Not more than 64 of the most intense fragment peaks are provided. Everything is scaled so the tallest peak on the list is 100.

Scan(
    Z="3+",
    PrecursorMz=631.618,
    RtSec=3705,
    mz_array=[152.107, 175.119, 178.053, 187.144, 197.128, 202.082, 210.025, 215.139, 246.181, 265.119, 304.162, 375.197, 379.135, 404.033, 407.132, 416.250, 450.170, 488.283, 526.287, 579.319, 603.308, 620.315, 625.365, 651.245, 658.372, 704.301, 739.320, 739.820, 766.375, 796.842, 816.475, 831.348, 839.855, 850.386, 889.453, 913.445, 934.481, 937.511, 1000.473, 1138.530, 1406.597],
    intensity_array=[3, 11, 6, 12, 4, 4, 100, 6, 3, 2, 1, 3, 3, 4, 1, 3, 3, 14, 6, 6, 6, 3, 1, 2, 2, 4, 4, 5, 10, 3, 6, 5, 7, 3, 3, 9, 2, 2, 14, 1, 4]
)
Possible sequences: {"LTSNAGN(-17.03)DHSFYDLAER": "70%"}
Identified fragments: 175.12 -> y1; 187.14 -> a2; 197.13 -> b2-H2O; 215.14 -> b2; 304.16 -> y2; 375.20 -> y3; 407.13 -> internal GN(-17.03)DH; 488.28 -> y4; 603.31 -> y5; 739.32 -> y13(2+); 739.82 -> y13(2+) 13C; 766.38 -> y6; 831.35 -> y15-NH3(2+); 839.86 -> y15(2+); 913.45 -> y7; 1000.47 -> y8; 1406.60 -> y12

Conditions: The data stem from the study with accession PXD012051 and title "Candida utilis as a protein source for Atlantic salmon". The sample was prepared from Salmo salar. Recorded for this sample: material: blood plasma. Protease for the digest: trypsin. The experiment used Q Exactive as its mass spectrometer.